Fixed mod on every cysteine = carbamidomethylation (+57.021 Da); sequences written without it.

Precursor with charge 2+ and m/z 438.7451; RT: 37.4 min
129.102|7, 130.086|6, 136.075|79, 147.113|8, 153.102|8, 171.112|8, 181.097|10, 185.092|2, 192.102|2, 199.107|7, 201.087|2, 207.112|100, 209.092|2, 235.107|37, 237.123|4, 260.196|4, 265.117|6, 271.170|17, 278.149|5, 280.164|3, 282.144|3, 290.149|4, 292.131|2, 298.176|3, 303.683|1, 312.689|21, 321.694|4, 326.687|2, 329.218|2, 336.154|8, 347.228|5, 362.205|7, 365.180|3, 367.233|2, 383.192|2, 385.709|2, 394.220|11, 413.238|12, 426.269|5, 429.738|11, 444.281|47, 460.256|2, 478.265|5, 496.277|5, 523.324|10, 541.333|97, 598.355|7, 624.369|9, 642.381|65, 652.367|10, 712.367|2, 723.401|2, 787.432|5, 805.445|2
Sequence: AYTPPSLK [almost certain, 99%]
Molecular formula: C41H65N9O12 | Monoisotopic mass: 875.4753 Da | Explained intensity: 88% | From protein: Protein phosphatase 1 regulatory subunit 1B (PPP1R1B, Q9UD71) | Protein positions: 73-80 | Species: Homo sapiens | Measured neutral mass: 875.476 Da
Fragment ions:
129.102|7 y1-H2O, 130.086|6 y1-NH3, 136.075|79 imm(Y), 147.113|8 y1, 153.102|8 unassigned, 171.112|8 int TP-CO, 181.097|10 int TP-H2O, 185.092|2 int PS, 192.102|2 unassigned, 199.107|7 int TP, 201.087|2 unassigned, 207.112|100 a2, 209.092|2 unassigned, 235.107|37 b2, 237.123|4 int YT-CO, 260.196|4 y2, 265.117|6 int YT, 271.170|17 y5²⁺, 278.149|5 unassigned, 280.164|3 int PSL-H2O, 282.144|3 int PPS, 290.149|4 unassigned, 292.131|2 unassigned, 298.176|3 int PSL, 303.683|1 unassigned, 312.689|21 y6-H2O²⁺, 321.694|4 y6²⁺, 326.687|2 unassigned, 329.218|2 y3-H2O, 336.154|8 b3, 347.228|5 y3, 362.205|7 unassigned, 365.180|3 unassigned, 367.233|2 unassigned, 383.192|2 int TPPS, 385.709|2 unassigned, 394.220|11 y7-H2O²⁺, 413.238|12 unassigned, 426.269|5 y4-H2O, 429.738|11 precursor-H2O²⁺, 444.281|47 y4, 460.256|2 unassigned, 478.265|5 unassigned, 496.277|5 unassigned, 523.324|10 y5-H2O, 541.333|97 y5, 598.355|7 unassigned, 624.369|9 y6-H2O, 642.381|65 y6, 652.367|10 unassigned, 712.367|2 b7-H2O, 723.401|2 unassigned, 787.432|5 y7-H2O, 805.445|2 y7

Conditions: The sample was sourced from Homo sapiens. The spectra were recorded with HCD fragmentation.